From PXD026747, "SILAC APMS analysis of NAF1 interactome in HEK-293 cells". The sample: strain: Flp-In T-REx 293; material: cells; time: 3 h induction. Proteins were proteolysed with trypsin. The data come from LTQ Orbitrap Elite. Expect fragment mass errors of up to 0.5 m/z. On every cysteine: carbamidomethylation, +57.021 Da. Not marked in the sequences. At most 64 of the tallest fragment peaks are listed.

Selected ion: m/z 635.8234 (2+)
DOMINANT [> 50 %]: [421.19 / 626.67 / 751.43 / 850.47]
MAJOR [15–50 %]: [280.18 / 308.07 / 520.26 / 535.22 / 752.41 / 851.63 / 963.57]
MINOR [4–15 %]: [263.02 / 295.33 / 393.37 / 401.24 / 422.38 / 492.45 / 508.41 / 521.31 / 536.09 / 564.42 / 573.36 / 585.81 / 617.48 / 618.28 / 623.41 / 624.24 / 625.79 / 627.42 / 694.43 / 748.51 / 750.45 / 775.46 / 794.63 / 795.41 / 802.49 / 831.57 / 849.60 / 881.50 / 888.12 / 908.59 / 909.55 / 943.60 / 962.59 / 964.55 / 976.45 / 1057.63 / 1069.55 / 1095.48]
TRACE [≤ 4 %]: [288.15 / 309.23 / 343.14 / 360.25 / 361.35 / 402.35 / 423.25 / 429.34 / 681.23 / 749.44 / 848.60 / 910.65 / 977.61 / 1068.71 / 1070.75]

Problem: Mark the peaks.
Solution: {"295.33": "y3", "508.41": "y5", "623.41": "y6", "694.43": "y7", "751.43": "y8", "850.47": "y9", "963.57": "y10", "308.07": "b2", "421.19": "b3", "520.26": "b4", "976.45": "b9", "280.18": "a2", "626.67": "precursor-H2O^2", "422.38": "b3 13C", "521.31": "b4 13C", "624.24": "y6 13C", "752.41": "y8 13C", "851.63": "y9 13C", "964.55": "y10 13C", "977.61": "b9 13C"}

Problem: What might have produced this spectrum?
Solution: CFIVGADNVGSK[Label:2H(4)]
Match confidence: secure
Alternative assignments: none

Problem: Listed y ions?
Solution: y3, y5, y6, y7, y8, y9 and y10.

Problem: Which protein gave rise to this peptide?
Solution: Putative ribosomal protein uL10-like (RPLP0P6, Q8NHW5), residues 27 to 38; number of other genes with the same peptide: 1.

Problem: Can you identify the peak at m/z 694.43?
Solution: m/z 694.43 is y7: the last 7 residues (ADNVGSK), charge 1+.